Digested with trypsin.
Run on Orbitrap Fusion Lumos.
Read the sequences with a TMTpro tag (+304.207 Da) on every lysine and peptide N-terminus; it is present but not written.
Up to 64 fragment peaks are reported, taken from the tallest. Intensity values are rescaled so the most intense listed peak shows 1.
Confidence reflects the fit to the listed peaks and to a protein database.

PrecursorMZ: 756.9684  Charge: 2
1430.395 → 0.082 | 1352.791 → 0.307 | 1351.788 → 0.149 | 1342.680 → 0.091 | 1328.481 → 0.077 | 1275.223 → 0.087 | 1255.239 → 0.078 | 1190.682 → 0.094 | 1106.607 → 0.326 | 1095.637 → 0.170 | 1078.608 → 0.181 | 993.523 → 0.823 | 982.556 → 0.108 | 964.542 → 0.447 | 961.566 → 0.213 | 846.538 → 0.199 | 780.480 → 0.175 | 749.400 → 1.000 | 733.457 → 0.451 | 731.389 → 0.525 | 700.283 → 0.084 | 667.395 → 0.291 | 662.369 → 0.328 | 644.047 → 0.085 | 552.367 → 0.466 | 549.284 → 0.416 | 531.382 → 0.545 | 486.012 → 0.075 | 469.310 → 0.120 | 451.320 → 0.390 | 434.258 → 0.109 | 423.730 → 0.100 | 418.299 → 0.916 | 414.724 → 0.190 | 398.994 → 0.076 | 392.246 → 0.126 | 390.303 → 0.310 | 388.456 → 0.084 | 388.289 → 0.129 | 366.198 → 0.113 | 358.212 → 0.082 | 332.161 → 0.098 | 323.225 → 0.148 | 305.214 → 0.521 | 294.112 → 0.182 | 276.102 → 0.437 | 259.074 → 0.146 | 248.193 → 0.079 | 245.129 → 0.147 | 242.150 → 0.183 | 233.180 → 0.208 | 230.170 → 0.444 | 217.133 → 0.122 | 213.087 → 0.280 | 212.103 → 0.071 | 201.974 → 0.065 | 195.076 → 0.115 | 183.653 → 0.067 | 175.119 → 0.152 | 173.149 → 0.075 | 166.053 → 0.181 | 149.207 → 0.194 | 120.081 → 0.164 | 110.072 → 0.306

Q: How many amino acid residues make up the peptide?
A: The peptide has 7 residues.

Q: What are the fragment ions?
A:
451.32,y1
552.37,y2
667.40,y3
780.48,y4
982.56,y5
1095.64,y6
418.30,b1
531.38,b2
733.46,b3
846.54,b4
961.57,b5
964.54,y5-H2O
1078.61,y6-NH3
390.30,a1
305.21,intact tag

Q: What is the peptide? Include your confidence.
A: LLW[+15.9949]IDTK
Confidence: 90%

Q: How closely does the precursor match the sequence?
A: Compared with the calculated m/z (756.9677), the error amounts to +0.9 ppm.